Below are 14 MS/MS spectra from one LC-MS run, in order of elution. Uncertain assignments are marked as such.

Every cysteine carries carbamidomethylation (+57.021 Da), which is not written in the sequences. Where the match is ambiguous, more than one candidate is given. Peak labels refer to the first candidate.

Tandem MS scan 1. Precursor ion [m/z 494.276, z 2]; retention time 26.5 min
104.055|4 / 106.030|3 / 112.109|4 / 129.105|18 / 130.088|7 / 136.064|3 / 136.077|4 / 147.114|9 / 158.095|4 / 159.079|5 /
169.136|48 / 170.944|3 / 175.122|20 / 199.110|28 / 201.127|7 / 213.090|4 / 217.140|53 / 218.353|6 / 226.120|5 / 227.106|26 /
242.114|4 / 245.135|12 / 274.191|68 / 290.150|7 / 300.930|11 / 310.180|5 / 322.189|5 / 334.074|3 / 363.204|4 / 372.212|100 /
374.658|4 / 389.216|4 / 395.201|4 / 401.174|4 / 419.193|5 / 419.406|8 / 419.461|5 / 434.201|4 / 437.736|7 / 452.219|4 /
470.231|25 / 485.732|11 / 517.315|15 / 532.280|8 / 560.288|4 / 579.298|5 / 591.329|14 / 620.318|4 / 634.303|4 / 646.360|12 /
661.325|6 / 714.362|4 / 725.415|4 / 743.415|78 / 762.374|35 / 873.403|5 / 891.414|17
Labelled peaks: y1 (175.122) | y2 (274.191) | y3 (389.216) | y4 (517.315) | y5 (646.360) | y6 (743.415) | y6++ (372.212) | y7++ (437.736) | b2 (245.135) | b6 (714.362) | y1-NH3 (158.095) | y6-H2O (725.415) | y6-H2O++ (363.204) | a2 (217.140) | int. PE-CO (199.110) | int. PE (227.106) | int. PEKD (470.231) | immonium M (104.055)
Peptide call: LMPEKDVR
Chance of being right: 0.99

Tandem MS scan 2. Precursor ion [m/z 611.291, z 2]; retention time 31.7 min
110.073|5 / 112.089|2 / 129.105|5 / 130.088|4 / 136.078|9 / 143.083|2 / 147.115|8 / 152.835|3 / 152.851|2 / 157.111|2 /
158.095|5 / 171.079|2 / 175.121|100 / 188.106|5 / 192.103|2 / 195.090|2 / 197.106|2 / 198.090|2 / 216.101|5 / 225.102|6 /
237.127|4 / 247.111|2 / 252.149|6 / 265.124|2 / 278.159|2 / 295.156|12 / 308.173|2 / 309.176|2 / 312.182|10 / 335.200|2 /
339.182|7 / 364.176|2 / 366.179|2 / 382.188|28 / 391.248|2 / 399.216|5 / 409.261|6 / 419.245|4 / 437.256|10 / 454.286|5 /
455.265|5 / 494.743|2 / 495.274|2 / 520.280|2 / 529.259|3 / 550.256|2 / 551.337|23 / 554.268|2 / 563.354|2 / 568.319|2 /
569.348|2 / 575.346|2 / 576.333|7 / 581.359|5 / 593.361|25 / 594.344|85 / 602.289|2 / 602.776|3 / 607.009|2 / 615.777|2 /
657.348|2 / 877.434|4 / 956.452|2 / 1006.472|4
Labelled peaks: y1 (147.115) | y2 (278.159) | y3 (391.248) | y4 (520.280) | y5 (657.348) | y7 (877.434) | y8 (1006.472) | y9++ (554.268) | b2 (216.101) | y1-H2O (129.105) | y1-NH3 (130.088) | y8-H2O++ (494.743) | b2-H2O (198.090) | a2 (188.106) | parent-H2O++ (602.289) | parent-NH3++ (602.776) | immonium H (110.073) | immonium Y (136.078)
Peptide call: NTEGYHELMK
Chance of being right: 0.90

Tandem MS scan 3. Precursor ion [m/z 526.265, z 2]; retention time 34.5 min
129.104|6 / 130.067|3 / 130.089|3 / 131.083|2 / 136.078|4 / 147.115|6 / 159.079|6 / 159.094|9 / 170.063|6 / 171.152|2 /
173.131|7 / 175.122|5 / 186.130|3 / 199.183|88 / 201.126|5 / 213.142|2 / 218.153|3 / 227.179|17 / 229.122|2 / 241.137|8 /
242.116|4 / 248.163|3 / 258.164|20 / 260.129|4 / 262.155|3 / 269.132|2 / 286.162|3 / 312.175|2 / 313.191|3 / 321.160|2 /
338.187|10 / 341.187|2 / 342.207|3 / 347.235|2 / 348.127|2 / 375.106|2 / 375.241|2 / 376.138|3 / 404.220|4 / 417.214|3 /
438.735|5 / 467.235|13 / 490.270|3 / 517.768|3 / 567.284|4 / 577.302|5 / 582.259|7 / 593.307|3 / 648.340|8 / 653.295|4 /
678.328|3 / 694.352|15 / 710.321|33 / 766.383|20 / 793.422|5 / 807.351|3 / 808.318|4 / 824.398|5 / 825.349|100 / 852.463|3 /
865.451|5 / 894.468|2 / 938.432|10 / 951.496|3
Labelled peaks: y1 (175.122) | y2 (338.187) | y3 (467.235) | y4 (582.259) | y5 (653.295) | y6 (710.321) | y7 (825.349) | y8 (938.432) | b2 (227.179) | b3 (342.207) | y2-NH3 (321.160) | y7-NH3 (808.318) | b6-H2O (567.284) | a2 (199.183) | int. ID-CO (201.126) | int. ID (229.122) | immonium Y (136.078)
Peptide call: LIDGADEYR
Chance of being right: 0.99
Probably mixed in: TGTVTMDVTK (2+, m/z 526.78): y1 (147.115) | b2 (159.079) | y2 (248.163) | b3 (260.129) | y3 (347.235) | y5 (593.307) | y6 (694.352) | y7 (793.422) | y8 (894.468) | y9 (951.496)

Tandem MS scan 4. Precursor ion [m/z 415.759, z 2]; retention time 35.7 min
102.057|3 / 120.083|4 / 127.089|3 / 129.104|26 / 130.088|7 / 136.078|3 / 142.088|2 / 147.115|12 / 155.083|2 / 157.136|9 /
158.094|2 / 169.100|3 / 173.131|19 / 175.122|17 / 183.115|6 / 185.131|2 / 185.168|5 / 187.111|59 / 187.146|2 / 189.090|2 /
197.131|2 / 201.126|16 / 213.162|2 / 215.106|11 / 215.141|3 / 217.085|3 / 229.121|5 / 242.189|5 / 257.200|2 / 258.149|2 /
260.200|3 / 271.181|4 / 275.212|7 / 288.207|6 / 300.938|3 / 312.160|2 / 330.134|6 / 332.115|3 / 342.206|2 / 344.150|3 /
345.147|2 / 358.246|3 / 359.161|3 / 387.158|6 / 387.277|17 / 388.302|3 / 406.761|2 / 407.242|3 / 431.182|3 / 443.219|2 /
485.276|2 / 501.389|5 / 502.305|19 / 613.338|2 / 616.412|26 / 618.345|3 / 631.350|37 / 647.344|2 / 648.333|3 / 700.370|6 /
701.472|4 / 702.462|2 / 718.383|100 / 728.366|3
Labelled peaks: y1 (147.115) | y2 (275.212) | y3 (388.302) | y5 (616.412) | y6++ (358.246) | b2 (215.106) | b3 (330.134) | b4 (443.219) | y1-H2O (129.104) | y1-NH3 (130.088) | y2-H2O (257.200) | a2 (187.111) | parent-NH3++ (407.242) | int. DLL (342.206)
Peptide call: DVDLLKK
Chance of being right: 0.90

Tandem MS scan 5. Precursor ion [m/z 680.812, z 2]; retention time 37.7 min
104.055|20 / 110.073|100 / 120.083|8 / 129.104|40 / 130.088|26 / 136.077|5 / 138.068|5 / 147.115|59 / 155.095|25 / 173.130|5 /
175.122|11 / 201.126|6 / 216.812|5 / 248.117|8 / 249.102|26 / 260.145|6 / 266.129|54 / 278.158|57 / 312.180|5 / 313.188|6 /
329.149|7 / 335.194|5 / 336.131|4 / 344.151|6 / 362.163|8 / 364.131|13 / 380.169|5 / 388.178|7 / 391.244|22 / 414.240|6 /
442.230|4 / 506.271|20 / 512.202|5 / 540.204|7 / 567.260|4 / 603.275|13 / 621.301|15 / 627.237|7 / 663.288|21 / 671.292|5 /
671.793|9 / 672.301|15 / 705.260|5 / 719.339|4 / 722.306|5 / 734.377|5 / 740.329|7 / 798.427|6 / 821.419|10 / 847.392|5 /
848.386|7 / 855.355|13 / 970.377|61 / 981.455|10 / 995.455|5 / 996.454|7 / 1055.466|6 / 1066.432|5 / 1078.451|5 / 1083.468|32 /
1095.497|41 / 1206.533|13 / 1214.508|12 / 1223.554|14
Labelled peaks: y1 (147.115) | y2 (278.158) | y3 (391.244) | y4 (506.271) | y5 (621.301) | y6 (734.377) | y7 (821.419) | y8 (981.455) | y9 (1095.497) | y10 (1223.554) | b2 (266.129) | b3 (380.169) | b4 (540.204) | b5 (627.237) | b6 (740.329) | b7 (855.355) | b8 (970.377) | b9 (1083.468) | b10 (1214.508) | y1-H2O (129.104) | y1-NH3 (130.088) | y2-H2O (260.145) | y10-NH3 (1206.533) | y10-H2O++ (603.275) | b2-H2O (248.117) | b2-NH3 (249.102) | b3-H2O (362.163) | b6-H2O (722.306) | b9-NH3 (1066.432) | a9 (1055.466) | parent-NH3++ (672.301) | int. SI-CO (173.130) | int. SI (201.126) | int. IDD (344.151) | immonium M (104.055) | immonium H (110.073)
Peptide call: HQNCSIDDIMK
Chance of being right: 0.99

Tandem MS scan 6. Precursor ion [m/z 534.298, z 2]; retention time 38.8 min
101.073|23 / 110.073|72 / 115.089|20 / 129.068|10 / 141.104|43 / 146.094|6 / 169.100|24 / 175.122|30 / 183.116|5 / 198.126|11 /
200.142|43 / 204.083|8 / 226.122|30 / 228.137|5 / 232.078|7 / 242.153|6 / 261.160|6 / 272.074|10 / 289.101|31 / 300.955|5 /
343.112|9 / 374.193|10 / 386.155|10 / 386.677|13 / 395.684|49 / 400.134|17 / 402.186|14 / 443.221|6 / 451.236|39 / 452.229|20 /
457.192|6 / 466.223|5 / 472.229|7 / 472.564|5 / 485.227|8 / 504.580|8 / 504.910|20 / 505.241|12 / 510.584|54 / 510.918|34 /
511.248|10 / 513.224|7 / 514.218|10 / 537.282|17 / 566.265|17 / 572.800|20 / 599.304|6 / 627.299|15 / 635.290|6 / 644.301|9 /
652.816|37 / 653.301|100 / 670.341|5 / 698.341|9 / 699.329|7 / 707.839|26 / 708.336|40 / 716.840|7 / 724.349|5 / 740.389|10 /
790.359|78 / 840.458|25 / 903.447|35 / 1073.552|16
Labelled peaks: y3 (261.160) | y8 (840.458) | b2 (228.137) | b9-H2O (903.447) | a2 (200.142)
Peptide call: NITTYTIGGK
Chance of being right: 0.60
Alternatives: other (0.40)

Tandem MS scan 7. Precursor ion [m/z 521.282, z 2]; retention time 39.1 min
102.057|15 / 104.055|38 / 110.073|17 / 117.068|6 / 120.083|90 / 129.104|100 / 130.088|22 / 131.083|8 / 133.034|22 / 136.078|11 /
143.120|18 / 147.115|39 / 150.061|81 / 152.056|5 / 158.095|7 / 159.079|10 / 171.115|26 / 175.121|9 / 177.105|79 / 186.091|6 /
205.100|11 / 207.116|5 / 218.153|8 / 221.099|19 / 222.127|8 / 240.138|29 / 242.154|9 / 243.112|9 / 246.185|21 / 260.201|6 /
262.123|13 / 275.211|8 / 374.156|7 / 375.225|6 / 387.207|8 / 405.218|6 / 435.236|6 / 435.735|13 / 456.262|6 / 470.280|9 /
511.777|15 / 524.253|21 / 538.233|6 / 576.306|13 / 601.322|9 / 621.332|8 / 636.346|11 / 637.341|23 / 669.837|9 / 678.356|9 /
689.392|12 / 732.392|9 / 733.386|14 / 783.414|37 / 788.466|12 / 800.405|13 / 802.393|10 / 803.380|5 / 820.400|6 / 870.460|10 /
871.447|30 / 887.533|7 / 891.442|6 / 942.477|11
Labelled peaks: y1 (175.121) | y4 (524.253) | y5 (637.341) | y6 (800.405) | y7 (871.447) | y8 (942.477) | b2 (171.115) | b3 (242.154) | b4 (405.218) | y1-NH3 (158.095) | b4-H2O (387.207) | a2 (143.120) | immonium E (102.057) | immonium Y (136.078)
Peptide call: VAAYLGYER
Chance of being right: 0.99

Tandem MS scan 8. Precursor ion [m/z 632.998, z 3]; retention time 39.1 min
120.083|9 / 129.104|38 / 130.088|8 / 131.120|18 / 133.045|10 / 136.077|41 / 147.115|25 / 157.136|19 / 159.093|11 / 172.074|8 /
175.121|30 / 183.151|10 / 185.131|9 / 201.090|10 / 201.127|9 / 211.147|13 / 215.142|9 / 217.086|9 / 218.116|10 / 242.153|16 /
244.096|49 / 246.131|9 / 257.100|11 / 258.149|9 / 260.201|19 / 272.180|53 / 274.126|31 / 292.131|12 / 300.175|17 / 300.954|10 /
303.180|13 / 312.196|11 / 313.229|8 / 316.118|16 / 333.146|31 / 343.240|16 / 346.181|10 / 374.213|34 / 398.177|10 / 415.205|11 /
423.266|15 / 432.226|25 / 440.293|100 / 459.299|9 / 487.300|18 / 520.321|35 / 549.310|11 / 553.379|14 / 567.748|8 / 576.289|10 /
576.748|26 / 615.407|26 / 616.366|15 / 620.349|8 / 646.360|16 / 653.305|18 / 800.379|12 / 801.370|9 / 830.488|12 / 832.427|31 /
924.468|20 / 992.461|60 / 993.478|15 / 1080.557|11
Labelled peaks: y1 (147.115) | y3 (343.240) | y4 (440.293) | y5 (553.379) | y7 (830.488) | b5 (549.310) | b6 (620.349) | y1-H2O (129.104) | y1-NH3 (130.088) | y4-NH3 (423.266) | b3-NH3 (346.181) | b4-H2O (432.226) | int. ASV (258.149) | int. YIP (374.213) | immonium Y (136.077)
Peptide call: KYASVAGENM[+15.9949]NYIPPVK
Chance of being right: 0.90

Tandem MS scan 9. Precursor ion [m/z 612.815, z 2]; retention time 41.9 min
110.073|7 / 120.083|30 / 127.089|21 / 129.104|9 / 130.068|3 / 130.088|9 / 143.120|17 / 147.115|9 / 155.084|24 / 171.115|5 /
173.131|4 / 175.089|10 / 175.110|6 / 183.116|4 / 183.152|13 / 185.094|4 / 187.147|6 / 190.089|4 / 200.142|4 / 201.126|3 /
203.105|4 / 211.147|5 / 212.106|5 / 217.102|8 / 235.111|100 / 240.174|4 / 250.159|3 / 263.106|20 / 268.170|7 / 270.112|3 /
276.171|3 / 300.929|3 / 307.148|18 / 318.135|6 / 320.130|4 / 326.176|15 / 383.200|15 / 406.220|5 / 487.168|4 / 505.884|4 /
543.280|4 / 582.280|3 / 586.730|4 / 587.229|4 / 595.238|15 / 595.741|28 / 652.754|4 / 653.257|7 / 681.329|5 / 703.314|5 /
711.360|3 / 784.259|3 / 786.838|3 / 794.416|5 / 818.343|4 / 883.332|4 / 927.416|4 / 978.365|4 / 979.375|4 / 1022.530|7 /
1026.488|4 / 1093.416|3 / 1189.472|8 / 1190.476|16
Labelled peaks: y1 (147.115) | y5 (681.329) | y6 (794.416) | y8 (1022.530) | b2 (203.105) | b3 (318.135) | y1-H2O (129.104) | y1-NH3 (130.088) | b2-H2O (185.094) | a2 (175.110)
Peptide call: TTDLLNQYEK
Chance of being right: 0.90
Probably mixed in: DFGPLDPNCDCHVCK (3+, m/z 611.93): b2 (263.106) | y2 (307.148) | b3 (320.130) | y3 (406.220) | y4 (543.280) | y5 (703.314) | y6 (818.343) | y9 (1189.472)

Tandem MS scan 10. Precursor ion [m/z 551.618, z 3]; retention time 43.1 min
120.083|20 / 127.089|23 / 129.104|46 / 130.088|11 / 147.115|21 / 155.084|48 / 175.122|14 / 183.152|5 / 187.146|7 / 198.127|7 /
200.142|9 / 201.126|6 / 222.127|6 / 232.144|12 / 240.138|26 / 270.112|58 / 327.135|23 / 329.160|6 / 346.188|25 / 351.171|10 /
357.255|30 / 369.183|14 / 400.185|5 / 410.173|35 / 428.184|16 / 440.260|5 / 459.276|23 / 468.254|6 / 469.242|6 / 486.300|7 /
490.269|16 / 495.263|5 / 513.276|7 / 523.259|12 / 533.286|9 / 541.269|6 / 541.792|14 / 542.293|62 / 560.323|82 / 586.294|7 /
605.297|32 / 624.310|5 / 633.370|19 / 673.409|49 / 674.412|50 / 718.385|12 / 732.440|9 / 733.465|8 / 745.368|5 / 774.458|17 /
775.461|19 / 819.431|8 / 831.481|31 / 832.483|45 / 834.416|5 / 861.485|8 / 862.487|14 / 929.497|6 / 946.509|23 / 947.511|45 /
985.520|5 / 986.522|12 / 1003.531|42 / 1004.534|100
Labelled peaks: y1 (175.122) | y4 (490.269) | y5 (605.297) | y6 (718.385) | y7 (819.431) | b2 (200.142) | b6 (586.294) | b8 (834.416) | b3-H2O++ (127.089) | b4-NH3 (369.183) | immonium F (120.083)
Peptide call: AKADEAFTTLDSVER
Chance of being right: 0.90

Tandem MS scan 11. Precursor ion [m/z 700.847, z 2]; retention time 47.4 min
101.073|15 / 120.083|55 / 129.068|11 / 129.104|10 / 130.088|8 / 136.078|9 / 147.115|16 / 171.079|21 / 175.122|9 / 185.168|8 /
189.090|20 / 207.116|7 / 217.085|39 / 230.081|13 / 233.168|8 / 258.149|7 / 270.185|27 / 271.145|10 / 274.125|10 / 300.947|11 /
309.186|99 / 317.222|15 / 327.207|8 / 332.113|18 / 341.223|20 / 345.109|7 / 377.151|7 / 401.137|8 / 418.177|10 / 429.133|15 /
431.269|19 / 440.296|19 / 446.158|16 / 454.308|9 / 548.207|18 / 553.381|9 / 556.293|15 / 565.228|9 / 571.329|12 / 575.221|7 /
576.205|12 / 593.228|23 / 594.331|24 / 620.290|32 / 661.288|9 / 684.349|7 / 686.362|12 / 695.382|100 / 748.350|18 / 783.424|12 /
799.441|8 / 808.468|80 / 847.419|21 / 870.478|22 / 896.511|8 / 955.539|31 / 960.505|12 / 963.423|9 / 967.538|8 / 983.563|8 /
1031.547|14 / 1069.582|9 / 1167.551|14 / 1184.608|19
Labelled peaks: y1 (147.115) | y3 (317.222) | y4 (431.269) | y5 (594.331) | y6 (695.382) | y7 (808.468) | y8 (955.539) | y9 (1069.582) | y10 (1184.608) | b2 (217.085) | b3 (332.113) | b4 (446.158) | b5 (593.228) | y1-H2O (129.104) | y1-NH3 (130.088) | b4-NH3 (429.133) | b5-H2O (575.221) | b5-NH3 (576.205) | a2 (189.090) | int. DN (230.081) | int. DDN (345.109) | int. DNF (377.151) | immonium F (120.083) | immonium Y (136.078)
Peptide call: TDDNFITYNGLK
Chance of being right: 0.99
Probably mixed in: SGICIAIDGPAAAGK (2+, m/z 700.87): b3 (258.149) | y7 (571.329) | y9 (799.441) | y10 (870.478) | y11 (983.563)

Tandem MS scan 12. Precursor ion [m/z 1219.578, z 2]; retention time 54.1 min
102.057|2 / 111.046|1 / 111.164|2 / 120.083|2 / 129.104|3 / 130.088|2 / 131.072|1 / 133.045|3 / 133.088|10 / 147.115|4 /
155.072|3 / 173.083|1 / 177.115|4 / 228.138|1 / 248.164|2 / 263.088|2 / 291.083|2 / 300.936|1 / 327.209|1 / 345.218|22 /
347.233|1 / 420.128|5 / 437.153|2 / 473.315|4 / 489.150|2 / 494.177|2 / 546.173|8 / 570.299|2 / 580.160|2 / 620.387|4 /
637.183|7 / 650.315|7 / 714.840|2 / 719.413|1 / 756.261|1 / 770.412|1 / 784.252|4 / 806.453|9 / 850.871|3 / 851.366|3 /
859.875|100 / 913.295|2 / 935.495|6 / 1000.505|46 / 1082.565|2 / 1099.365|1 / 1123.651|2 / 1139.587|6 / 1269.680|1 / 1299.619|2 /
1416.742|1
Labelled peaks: y1 (147.115) | y3 (347.233) | y11 (1269.680) | y12 (1416.742) | y1-NH3 (130.088) | immonium F (120.083)
Peptide call: FQEDNDCIFCVVDQHAITVK
Chance of being right: 0.60
Alternatives: other (0.40)

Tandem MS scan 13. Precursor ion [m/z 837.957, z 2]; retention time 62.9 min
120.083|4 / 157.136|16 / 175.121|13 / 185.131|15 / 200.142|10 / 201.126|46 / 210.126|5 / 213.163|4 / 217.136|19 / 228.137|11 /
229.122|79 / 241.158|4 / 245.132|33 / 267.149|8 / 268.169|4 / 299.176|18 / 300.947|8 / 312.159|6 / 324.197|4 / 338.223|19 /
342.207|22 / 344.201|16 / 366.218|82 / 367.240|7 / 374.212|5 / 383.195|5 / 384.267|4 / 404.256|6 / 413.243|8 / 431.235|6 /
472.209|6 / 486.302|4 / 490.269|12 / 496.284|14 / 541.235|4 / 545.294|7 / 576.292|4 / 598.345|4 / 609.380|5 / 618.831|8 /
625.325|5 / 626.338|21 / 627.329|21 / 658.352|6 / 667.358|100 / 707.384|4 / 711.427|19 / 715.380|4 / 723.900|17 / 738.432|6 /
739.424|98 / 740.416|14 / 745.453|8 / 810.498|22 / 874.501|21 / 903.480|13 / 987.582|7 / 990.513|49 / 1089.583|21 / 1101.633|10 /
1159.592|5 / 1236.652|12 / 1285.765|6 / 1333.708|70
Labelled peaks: y1 (175.121) | y4 (490.269) | y5 (627.329) | y6 (740.416) | y7 (903.480) | y8 (990.513) | y9 (1089.583) | y9++ (545.294) | y10 (1236.652) | y10++ (618.831) | y11 (1333.708) | y11++ (667.358) | y12++ (723.900) | b2 (229.122) | b3 (342.207) | y11-H2O++ (658.352) | y12-NH3++ (715.380) | b3-H2O (324.197) | a2 (201.126) | int. PF-CO (217.136) | int. PF (245.132) | int. PFV (344.201) | int. PFVS (431.235) | int. PFVSYI (707.384) | immonium F (120.083)
Peptide call: DILPFVSYIHSLDR
Chance of being right: 0.99

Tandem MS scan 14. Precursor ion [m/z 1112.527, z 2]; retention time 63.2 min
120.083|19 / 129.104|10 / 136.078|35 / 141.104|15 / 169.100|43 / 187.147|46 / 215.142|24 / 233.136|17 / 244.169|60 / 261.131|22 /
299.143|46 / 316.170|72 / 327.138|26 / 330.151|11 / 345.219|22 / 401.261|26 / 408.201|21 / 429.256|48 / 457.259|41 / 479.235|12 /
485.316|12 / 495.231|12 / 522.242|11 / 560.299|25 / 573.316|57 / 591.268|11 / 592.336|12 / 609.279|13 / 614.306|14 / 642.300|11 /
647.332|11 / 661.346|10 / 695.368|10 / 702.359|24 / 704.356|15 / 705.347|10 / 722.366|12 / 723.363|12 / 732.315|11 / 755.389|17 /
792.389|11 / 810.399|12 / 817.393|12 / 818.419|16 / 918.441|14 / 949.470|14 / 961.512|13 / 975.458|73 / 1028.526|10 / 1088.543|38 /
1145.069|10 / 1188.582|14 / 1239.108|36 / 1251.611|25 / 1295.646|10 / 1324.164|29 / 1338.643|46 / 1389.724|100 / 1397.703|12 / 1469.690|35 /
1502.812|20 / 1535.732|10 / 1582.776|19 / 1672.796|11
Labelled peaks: y2 (244.169) | y3 (345.219) | y5 (573.316) | y6 (702.359) | y7 (817.393) | y8 (918.441) | y9 (975.458) | y10 (1088.543) | y11 (1251.611) | y12 (1338.643) | y13 (1469.690) | y14 (1582.776) | y17++ (949.470) | b2 (327.138) | b4 (495.231) | b5 (642.300) | b6 (755.389) | y1-H2O (129.104) | a2 (299.143) | a5 (614.306) | int. PAF (316.170) | int. PMT (330.151) | int. PAFL (429.256) | int. YPAF (479.235) | int. PAFLM (560.299) | int. PAFLMS (647.332) | immonium F (120.083) | immonium Y (136.078)
Peptide call: YYPAFLMSYLGTDEPMTPK
Chance of being right: 0.90
Probably mixed in: M[+15.9949]IFNSILPPSFPYLNEPTK (2+, m/z 1112.59): b2 (261.131) | b3 (408.201) | b5 (609.279) | b6 (722.366) | y8 (961.512) | y12 (1389.724) | y13 (1502.812)

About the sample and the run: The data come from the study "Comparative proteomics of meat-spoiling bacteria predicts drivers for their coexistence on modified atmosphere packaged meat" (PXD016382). Sample details: material: bacterial cells; medium: meat simulation medium; time: exponential growth phase. Protein cleavage by trypsin. Fragment spectra were generated by HCD and measured on Q Exactive HF-X.